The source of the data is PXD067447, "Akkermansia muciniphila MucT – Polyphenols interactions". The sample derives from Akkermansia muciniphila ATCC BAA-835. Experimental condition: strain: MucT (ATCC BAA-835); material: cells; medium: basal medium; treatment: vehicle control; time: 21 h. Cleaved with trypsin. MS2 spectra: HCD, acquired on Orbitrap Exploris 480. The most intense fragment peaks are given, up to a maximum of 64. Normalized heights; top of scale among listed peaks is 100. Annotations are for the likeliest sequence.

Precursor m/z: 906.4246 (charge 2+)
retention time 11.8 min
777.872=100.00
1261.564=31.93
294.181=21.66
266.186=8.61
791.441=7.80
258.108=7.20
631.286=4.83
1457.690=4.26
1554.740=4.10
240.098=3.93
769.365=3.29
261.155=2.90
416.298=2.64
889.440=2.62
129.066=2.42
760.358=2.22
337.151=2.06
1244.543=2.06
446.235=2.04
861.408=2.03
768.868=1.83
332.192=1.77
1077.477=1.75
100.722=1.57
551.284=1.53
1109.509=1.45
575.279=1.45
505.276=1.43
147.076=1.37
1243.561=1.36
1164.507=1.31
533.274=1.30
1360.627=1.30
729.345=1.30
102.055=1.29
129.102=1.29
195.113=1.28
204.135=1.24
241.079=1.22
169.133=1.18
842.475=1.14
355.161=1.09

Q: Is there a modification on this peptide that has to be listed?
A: Nope.

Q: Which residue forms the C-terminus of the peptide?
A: It is lysine (K).

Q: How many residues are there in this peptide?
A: Number of residues: 18.

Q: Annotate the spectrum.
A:
- 204.14: y2+
- 261.16: y3+
- 332.19: y4+
- 446.24: y5+
- 575.28: y6+
- 760.36: y8+
- 861.41: y9+
- 1077.48: y11+
- 1164.51: y12+
- 1261.56: y13+
- 631.29: y13++
- 1360.63: y14+
- 1457.69: y15+
- 729.35: y15++
- 1554.74: y16+
- 777.87: y16++
- 258.11: b2+
- 355.16: b3+
- 551.28: b5+
- 1109.51: b11+
- 129.10: y1-H2O+
- 1243.56: y13-H2O+
- 1244.54: y13-NH3+
- 768.87: y16-H2O++
- 769.37: y16-NH3++
- 240.10: b2-H2O+
- 241.08: b2-NH3+
- 337.15: b3-H2O+
- 533.27: b5-H2O+
- 102.06: a1+
- 129.07: internal-AG
- 195.11: internal-PP
- 294.18: internal-PPV

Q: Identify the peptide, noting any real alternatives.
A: EQPPVPSSETGQENAGGK, 99%

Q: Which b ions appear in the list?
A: b2, b3, b5 and b11.